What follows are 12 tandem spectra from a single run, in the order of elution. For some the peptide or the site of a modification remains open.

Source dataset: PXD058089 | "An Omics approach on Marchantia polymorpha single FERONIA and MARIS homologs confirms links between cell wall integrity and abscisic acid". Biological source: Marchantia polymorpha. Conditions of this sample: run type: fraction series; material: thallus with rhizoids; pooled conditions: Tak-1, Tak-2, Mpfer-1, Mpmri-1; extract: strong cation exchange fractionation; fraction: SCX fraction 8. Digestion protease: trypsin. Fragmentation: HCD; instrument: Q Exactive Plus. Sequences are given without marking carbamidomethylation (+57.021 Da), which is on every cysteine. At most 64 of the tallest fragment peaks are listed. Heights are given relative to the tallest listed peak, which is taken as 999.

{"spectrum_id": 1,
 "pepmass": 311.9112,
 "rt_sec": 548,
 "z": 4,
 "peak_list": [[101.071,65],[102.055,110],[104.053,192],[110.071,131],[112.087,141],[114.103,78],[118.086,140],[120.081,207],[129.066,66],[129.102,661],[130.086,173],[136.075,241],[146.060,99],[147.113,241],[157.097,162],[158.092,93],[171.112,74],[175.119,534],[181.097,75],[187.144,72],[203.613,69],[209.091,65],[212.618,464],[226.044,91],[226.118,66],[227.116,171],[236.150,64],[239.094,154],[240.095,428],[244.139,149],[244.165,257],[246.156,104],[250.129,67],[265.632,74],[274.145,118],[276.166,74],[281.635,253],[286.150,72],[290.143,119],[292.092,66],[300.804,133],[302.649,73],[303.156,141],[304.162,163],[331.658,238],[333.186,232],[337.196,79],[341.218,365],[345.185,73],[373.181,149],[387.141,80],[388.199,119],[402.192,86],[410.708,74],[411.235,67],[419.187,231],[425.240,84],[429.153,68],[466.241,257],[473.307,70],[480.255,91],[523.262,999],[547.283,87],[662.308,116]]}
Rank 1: SREPLDKEDR
Certainty: near certain
Mods: none
Theoretical neutral mass: 1243.6157 Da
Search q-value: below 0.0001
Marked peaks: 175.119 = y1; 331.658 = y5 2+; 419.187 = y3; 227.116 = b2-NH3; 244.139 = b2; 373.181 = b3; 112.087 = Imm-R-NH3; 290.143 = y2; 388.199 = y6 2+; 274.145 = y4 2+; 662.308 = y5; 102.055 = Imm-E; 158.092 = y1-NH3; 547.283 = y4; 265.632 = y4-NH3 2+; 345.185 = a3

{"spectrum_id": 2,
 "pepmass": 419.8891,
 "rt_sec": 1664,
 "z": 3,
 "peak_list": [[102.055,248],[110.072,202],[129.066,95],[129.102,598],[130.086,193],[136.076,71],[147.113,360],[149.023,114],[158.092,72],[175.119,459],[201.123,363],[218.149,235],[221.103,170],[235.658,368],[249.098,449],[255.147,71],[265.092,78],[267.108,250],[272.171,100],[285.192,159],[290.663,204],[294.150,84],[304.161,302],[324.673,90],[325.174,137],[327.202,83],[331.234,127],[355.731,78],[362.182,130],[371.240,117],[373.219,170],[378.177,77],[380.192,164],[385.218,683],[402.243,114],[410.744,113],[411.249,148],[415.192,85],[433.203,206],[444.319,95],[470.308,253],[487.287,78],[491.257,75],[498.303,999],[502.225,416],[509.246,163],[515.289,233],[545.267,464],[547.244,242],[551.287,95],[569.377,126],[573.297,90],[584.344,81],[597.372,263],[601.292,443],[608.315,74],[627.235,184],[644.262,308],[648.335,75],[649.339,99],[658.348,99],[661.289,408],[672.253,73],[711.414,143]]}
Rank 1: LRDIVNNEER
Certainty: near certain
Mods: none
Theoretical neutral mass: 1256.6473 Da
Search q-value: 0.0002
Marked peaks: 498.303 = b4; 385.218 = b3; 175.119 = y1; 661.289 = y5; 644.262 = y5-NH3; 304.161 = y2; 597.372 = b5; 470.308 = a4; 102.055 = Imm-E; 547.244 = y4; 433.203 = y3; 711.414 = b6; 569.377 = a5; 415.192 = y3-H2O; 327.202 = int IVN; 158.092 = y1-NH3

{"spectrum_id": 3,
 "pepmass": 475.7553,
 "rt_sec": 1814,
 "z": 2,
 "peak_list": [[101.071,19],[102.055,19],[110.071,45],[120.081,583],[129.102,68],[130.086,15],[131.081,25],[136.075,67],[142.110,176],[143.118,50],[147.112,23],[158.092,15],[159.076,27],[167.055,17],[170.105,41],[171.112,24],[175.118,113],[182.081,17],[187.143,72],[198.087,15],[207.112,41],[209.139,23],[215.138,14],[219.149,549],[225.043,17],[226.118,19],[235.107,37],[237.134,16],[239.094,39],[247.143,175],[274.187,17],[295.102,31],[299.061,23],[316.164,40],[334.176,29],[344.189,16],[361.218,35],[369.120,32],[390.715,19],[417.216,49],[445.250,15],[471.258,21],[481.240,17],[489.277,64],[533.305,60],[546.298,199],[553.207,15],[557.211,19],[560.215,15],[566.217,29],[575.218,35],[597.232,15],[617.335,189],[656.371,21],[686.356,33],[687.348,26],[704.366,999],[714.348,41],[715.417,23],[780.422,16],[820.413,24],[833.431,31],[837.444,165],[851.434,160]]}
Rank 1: VFSAGQSVR
Certainty: near certain
Mods: none
Theoretical neutral mass: 949.4981 Da
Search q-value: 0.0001
Marked peaks: 704.366 = y7; 120.081 = Imm-F; 219.149 = a2; 546.298 = y5; 617.335 = y6; 247.143 = b2; 851.434 = y8; 175.118 = y1; 489.277 = y4; 417.216 = y8-H2O 2+; 207.112 = int FS-CO; 316.164 = b3-H2O; 235.107 = int FS; 361.218 = y3; 686.356 = y7-H2O; 833.431 = y8-H2O; 334.176 = b3; 159.076 = int SA; 131.081 = int SA-CO; 101.071 = Imm-Q; 274.187 = y2; 344.189 = y3-NH3; 158.092 = y1-NH3

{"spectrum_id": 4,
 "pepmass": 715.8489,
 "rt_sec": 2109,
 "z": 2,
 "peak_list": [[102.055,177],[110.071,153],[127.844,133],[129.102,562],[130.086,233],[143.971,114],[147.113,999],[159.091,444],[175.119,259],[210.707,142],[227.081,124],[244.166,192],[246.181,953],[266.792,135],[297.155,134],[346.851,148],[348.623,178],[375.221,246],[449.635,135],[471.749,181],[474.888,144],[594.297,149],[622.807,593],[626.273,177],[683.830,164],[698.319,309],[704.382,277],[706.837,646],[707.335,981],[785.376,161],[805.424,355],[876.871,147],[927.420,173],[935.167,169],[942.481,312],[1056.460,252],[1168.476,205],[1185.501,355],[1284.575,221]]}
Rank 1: WGGSTHTTVEEVK
Certainty: near certain
Mods: none
Theoretical neutral mass: 1429.6838 Da
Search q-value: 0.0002
Marked peaks: 147.113 = y1; 707.335 = precursor-NH3 2+; 246.181 = y2; 706.837 = precursor-H2O 2+; 622.807 = y12 2+; 129.102 = y1-H2O; 159.091 = Imm-W; 805.424 = y7; 1185.501 = b11; 942.481 = y8; 704.382 = y6; 1056.460 = b10; 375.221 = y3; 130.086 = y1-NH3; 1284.575 = b12; 471.749 = y8 2+; 102.055 = Imm-E; 626.273 = b6; 927.420 = b9; 110.071 = Imm-H; 594.297 = y11 2+

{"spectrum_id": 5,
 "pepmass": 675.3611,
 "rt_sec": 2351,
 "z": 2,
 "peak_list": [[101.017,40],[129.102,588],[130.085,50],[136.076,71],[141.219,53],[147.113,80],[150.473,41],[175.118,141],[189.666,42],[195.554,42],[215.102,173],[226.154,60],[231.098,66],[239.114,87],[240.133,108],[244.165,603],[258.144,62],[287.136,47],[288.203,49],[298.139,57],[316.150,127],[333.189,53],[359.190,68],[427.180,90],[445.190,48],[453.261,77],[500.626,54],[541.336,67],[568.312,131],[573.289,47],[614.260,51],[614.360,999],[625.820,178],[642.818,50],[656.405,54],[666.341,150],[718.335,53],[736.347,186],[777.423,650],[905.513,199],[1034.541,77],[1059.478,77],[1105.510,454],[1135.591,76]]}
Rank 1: VDTEKYPAIASR
Certainty: very likely
Mods: none
Theoretical neutral mass: 1348.6987 Da
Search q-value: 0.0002
Marked peaks: 614.360 = y6; 777.423 = y7; 905.513 = y8; 736.347 = b6; 625.820 = y11 2+; 215.102 = b2; 666.341 = precursor-H2O 2+; 175.118 = y1; 568.312 = y10 2+; 316.150 = b3; 240.133 = int EK-H2O; 427.180 = b4-H2O; 453.261 = y8 2+; 1135.591 = y10; 136.076 = Imm-Y; 359.190 = int TEK; 231.098 = int TE; 258.144 = int EK; 298.139 = b3-H2O; 718.335 = b6-H2O; 333.189 = y3; 445.190 = b4; 573.289 = b5

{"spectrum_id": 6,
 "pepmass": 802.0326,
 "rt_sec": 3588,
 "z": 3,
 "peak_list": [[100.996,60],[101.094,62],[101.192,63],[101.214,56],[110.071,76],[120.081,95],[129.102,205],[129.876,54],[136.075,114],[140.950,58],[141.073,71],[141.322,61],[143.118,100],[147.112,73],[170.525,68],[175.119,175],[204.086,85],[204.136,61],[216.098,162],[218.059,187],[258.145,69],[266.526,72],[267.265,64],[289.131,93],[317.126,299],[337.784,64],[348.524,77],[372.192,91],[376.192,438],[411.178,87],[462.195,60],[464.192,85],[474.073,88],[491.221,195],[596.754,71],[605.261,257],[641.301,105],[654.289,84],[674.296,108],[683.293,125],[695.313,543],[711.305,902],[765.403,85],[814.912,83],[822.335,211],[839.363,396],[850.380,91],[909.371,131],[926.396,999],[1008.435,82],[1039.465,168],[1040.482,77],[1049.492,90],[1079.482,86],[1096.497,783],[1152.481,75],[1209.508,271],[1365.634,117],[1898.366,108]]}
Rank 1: CGVFKEESASGGVGLSQGYDGGSR
Certainty: near certain
Mods: only the fixed ones
Theoretical neutral mass: 2403.0761 Da
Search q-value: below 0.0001
Marked peaks: 926.396 = y9; 711.305 = y7; 1096.497 = y11; 376.192 = y4; 839.363 = y8; 317.126 = b3; 1209.508 = b12; 605.261 = b12 2+; 822.335 = y8-NH3; 491.221 = y5; 218.059 = b2; 175.119 = y1; 1039.465 = y10; 216.098 = int SQ; 909.371 = y9-NH3; 1365.634 = b14; 136.075 = Imm-Y; 674.296 = b14-H2O 2+; 120.081 = Imm-F; 289.131 = a3; 850.380 = b7; 411.178 = y8-H2O 2+; 1079.482 = y11-NH3; 464.192 = b4; 654.289 = y6; 1008.435 = b9; 1152.481 = b11; 596.754 = b12-NH3 2+; 258.145 = int KE

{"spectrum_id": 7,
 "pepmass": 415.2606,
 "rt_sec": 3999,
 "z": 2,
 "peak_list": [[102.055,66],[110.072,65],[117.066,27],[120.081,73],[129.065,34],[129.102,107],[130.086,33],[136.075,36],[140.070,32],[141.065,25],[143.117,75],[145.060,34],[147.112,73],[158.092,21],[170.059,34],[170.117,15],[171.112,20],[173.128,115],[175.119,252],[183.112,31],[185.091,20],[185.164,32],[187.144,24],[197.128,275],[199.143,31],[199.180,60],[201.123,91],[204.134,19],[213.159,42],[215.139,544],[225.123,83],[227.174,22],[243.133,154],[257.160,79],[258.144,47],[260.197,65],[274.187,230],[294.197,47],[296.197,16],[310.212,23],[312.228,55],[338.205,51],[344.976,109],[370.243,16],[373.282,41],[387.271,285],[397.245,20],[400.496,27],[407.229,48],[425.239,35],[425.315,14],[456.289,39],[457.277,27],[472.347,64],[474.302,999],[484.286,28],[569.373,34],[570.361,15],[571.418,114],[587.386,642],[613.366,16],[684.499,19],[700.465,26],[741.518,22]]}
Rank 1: ELLSLVR
Certainty: likely
Other contenders: ELLSIVR, long shot
The I/L forms fit the peaks equally well.
Marked peaks for the first candidate: 474.302 = y4; 587.386 = y5; 215.139 = a2; 387.271 = y3; 175.119 = y1; 274.187 = y2; 243.133 = b2; 173.128 = int LS-CO; 201.123 = int LS; 225.123 = b2-H2O; 257.160 = y2-NH3; 102.055 = a1; 199.180 = int LL-CO; 338.205 = b3-H2O; 294.197 = y5 2+; 213.159 = int LV; 456.289 = y4-H2O; 425.239 = b4-H2O; 569.373 = y5-H2O; 185.164 = int LV-CO; 183.112 = int LS-H2O; 457.277 = y4-NH3; 700.465 = y6; 227.174 = int LL; 158.092 = y1-NH3; 370.243 = y3-NH3; 570.361 = y5-NH3
Probably co-isolated: SGIVVILK, 2+, precursor 414.78. Ions: 145.060 = b2; 147.112 = y1; 258.144 = b3; 260.197 = y2; 373.282 = y3; 472.347 = y4; 571.418 = y5; 684.499 = y6; 741.518 = y7

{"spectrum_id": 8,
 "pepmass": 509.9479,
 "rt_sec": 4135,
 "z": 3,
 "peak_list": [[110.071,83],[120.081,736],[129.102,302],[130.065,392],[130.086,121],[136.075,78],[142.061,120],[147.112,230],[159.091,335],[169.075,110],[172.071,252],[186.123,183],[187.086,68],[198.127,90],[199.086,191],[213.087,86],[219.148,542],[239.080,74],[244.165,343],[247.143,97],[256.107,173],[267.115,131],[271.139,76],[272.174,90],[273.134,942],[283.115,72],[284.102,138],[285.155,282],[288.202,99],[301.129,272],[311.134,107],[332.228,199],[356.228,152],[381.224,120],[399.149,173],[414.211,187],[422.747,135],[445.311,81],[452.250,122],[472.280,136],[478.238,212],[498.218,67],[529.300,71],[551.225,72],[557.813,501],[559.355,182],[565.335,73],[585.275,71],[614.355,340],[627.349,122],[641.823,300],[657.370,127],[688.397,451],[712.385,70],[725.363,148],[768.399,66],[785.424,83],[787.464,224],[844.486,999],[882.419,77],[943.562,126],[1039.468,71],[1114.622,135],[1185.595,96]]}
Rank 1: NWIGNVGVENIGKK
Certainty: near certain
Mods: none
Theoretical neutral mass: 1526.8205 Da
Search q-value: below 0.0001
Marked peaks: 844.486 = y8; 273.134 = a2; 557.813 = y11 2+; 688.397 = y6; 614.355 = y12 2+; 159.091 = Imm-W; 129.102 = y1-H2O; 285.155 = int IGN; 301.129 = b2; 172.071 = int GN; 147.112 = y1; 787.464 = y7; 332.228 = y3; 414.211 = b3; 186.123 = int GK; 559.355 = y5; 284.102 = b2-NH3; 472.280 = y9 2+; 422.747 = y8 2+; 1114.622 = y11; 943.562 = y9; 130.086 = y1-NH3; 445.311 = y4; 271.139 = int GNV; 283.115 = b2-H2O; 585.275 = b5; 529.300 = y10 2+

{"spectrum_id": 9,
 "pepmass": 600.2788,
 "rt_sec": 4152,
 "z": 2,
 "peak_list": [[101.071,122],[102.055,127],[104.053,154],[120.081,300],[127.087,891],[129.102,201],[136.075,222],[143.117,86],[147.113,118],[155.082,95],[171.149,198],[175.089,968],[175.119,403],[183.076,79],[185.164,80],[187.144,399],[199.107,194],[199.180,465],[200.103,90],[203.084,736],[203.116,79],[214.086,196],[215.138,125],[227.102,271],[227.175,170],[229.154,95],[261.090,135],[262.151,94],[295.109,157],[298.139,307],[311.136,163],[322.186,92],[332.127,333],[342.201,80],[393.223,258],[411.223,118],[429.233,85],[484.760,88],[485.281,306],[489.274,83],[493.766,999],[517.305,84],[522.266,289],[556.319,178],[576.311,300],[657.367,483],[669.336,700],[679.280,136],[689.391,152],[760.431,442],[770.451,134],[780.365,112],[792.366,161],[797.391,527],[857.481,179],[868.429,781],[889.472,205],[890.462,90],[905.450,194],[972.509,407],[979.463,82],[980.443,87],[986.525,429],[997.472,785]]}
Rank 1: AMEAQFEAFR
Certainty: near certain
Mods: none
Theoretical neutral mass: 1198.5441 Da
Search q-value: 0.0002
Marked peaks: 175.089 = a2; 997.472 = y8; 868.429 = y7; 203.084 = b2; 669.336 = y5; 797.391 = y6; 175.119 = y1; 332.127 = b3; 120.081 = Imm-F; 522.266 = y4; 393.223 = y3; 104.053 = Imm-M; 102.055 = Imm-E; 101.071 = Imm-Q; 780.365 = y6-NH3; 322.186 = y2; 980.443 = y8-NH3; 979.463 = y8-H2O
Probably co-isolated: LLDSLTAPGGVR, 2+, precursor 599.84. Ions: 227.175 = b2; 342.201 = b3; 429.233 = b4; 485.281 = y5; 556.319 = y6; 657.367 = y7; 770.451 = y8; 857.481 = y9; 972.509 = y10

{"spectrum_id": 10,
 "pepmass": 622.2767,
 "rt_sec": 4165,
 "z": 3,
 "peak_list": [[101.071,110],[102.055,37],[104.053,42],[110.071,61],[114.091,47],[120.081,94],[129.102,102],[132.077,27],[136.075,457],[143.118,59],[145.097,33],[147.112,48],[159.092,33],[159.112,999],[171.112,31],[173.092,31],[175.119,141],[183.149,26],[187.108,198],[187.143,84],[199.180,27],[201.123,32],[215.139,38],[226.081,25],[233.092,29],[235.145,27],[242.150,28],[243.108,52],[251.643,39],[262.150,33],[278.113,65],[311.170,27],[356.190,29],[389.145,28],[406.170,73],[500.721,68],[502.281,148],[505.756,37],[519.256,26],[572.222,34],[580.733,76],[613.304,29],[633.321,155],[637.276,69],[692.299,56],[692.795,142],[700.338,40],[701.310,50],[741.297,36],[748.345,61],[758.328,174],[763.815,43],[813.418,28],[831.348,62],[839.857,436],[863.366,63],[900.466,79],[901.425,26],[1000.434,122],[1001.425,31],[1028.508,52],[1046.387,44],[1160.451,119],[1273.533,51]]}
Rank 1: SVYNQLCHDDMPMVR
Certainty: near certain
Mods: only the fixed ones
Theoretical neutral mass: 1863.8066 Da
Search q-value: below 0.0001
Marked peaks: 159.112 = a2; 136.075 = Imm-Y; 839.857 = y13 2+; 187.108 = b2; 758.328 = y12 2+; 633.321 = y5; 502.281 = y4; 692.795 = y11-NH3 2+; 175.119 = y1; 1000.434 = y8; 1160.451 = y9; 101.071 = Imm-Q; 580.733 = y9 2+; 406.170 = int YNQ; 637.276 = y10 2+; 500.721 = y8 2+; 278.113 = int YN; 863.366 = y7; 831.348 = y13-NH3 2+; 748.345 = y6; 110.071 = Imm-H; 692.299 = y11-H2O 2+; 243.108 = int NQ; 1273.533 = y10; 701.310 = y11 2+; 104.053 = Imm-M; 251.643 = y4 2+; 572.222 = y9-NH3 2+; 356.190 = int NQL; 242.150 = int QL; 519.256 = int YNQL

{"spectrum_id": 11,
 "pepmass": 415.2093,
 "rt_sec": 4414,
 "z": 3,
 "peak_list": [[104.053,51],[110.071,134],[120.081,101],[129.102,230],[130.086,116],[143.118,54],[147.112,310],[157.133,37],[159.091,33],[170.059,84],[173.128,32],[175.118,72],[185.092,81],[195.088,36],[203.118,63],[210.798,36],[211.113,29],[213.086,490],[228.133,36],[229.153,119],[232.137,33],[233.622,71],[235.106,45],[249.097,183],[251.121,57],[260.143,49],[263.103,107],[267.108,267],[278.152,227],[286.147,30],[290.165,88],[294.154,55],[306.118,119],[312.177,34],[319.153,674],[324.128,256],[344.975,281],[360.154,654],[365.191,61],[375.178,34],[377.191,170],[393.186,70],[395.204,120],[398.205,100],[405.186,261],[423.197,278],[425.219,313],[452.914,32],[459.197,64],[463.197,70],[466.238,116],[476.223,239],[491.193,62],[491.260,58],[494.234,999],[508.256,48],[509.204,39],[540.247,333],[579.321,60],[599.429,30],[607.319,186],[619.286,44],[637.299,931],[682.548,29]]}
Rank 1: EHGVALPDFMK
Certainty: near certain
Mods: none
Theoretical neutral mass: 1242.6067 Da
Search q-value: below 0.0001
Marked peaks: 494.234 = b5; 637.299 = y5; 319.153 = y5 2+; 360.154 = int PDF; 213.086 = int PD; 540.247 = y4; 425.219 = y3; 147.112 = y1; 423.197 = b4; 267.108 = b2; 405.186 = b4-H2O; 324.128 = b3; 476.223 = b5-H2O; 129.102 = y1-H2O; 278.152 = y2; 607.319 = b6; 249.097 = b2-H2O; 110.071 = Imm-H; 395.204 = a4; 306.118 = b3-H2O; 130.086 = y1-NH3; 466.238 = a5; 263.103 = int DF; 120.081 = Imm-F; 185.092 = int PD-CO; 491.193 = int PDFM; 365.191 = int HGVA; 579.321 = a6; 294.154 = int HGV; 104.053 = Imm-M; 260.143 = y2-H2O; 235.106 = int DF-CO; 619.286 = y5-H2O; 228.133 = int GVA; 195.088 = int HG

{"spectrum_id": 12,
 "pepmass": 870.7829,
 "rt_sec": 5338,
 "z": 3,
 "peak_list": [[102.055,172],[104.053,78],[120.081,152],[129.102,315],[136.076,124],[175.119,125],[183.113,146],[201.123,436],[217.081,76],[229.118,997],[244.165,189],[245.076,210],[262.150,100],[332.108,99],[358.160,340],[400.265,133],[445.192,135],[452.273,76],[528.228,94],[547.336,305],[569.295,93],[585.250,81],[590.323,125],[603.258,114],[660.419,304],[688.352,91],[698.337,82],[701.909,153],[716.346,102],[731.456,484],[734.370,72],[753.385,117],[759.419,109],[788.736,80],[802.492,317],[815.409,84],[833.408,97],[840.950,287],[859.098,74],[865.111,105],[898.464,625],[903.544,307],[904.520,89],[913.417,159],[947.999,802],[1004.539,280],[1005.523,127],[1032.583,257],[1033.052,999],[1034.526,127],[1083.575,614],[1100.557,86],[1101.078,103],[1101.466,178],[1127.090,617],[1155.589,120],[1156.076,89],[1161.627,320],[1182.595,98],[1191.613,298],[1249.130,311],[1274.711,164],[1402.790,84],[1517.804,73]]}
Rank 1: LDESTGLVDYDKLEETAALFRPK
Certainty: near certain
Mods: none
Theoretical neutral mass: 2609.3225 Da
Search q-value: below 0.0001
Marked peaks: 1033.052 = y18 2+; 229.118 = b2; 947.999 = y16 2+; 898.464 = y15 2+; 1127.090 = y20 2+; 1083.575 = y19 2+; 731.456 = y6; 201.123 = a2; 358.160 = b3; 1161.627 = y10; 802.492 = y7; 129.102 = y1-H2O; 1249.130 = y22 2+; 903.544 = y8; 547.336 = y4; 660.419 = y5; 1191.613 = y21 2+; 840.950 = y14 2+; 1004.539 = y17 2+; 1032.583 = y9; 245.076 = int DE; 244.165 = y2; 102.055 = Imm-E; 1274.711 = y11; 701.909 = y12 2+; 120.081 = Imm-F; 445.192 = b4; 400.265 = y3; 136.076 = Imm-Y; 603.258 = b6; 759.419 = y13 2+; 865.111 = precursor-NH3 3+; 716.346 = b7; 332.108 = int DES; 528.228 = b5-H2O; 688.352 = a7; 815.409 = b8; 698.337 = b7-H2O; 585.250 = b6-H2O; 452.273 = y8 2+; 217.081 = int ES